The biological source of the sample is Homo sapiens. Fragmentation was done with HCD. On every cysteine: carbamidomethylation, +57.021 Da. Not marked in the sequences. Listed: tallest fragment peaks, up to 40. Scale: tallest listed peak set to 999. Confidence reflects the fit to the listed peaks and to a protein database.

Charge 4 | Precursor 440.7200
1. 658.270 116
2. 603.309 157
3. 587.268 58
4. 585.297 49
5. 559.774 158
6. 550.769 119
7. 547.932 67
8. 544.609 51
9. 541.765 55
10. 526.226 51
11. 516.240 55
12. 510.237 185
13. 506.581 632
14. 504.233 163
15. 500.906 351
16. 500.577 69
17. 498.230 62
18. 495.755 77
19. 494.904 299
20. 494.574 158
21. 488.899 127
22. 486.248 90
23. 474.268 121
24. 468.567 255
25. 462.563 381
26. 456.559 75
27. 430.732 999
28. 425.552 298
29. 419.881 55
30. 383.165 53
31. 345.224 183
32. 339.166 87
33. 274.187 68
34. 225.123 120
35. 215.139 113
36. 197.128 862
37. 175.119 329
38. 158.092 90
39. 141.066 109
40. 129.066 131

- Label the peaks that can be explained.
  175.12,y1
274.19,y2
345.22,y3
474.27,y4
603.31,y5
430.73,y7++
559.77,y9++
425.55,y10+++
468.57,y11+++
506.58,y12+++
158.09,y1-NH3
585.30,y5-H2O
486.25,y8-H2O++
550.77,y9-H2O++
225.12,b2-H2O
339.17,b3-H2O
215.14,a2
516.24,int(REET)

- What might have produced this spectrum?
  ELNEREETREEAVR
Posterior probability: 99%

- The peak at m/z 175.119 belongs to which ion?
  The signal at m/z 175.119 corresponds to y1, namely the last residue (R), charge 1+.

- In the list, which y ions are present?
  y1, y2, y3, y4, y5, y7, y9, y10, y11 and y12.

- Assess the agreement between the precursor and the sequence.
  The computed m/z is 440.7197; the error is therefore +0.7 ppm.

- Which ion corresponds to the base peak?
  The annotation at m/z 430.732 is y7++, which stands for the last 7 residues (TREEAVR), charge 2+.